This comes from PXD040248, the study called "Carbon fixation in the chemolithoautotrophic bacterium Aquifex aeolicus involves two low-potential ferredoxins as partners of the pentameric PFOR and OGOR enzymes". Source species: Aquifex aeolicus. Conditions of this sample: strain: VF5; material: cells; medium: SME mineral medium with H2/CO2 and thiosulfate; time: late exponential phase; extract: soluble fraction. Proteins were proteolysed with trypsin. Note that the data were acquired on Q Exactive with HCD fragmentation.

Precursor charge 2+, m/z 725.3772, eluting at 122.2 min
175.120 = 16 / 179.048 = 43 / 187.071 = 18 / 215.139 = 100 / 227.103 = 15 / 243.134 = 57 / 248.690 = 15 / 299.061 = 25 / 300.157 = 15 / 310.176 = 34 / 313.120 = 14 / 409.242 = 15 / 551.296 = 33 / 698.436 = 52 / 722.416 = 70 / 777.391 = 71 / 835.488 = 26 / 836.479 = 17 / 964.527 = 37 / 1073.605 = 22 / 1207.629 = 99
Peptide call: LEGGEEIAELVYK, high
Modifications: none
Matched intensity: 59%
Cleavages seen: 7 of 12
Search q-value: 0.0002
Fragment assignments: 187.071 internal EG, 215.139 a2, 243.134 b2, 300.157 b3, 310.176 y2, 409.242 y3, 722.416 y6, 835.488 y7, 964.527 y8, 1207.629 y11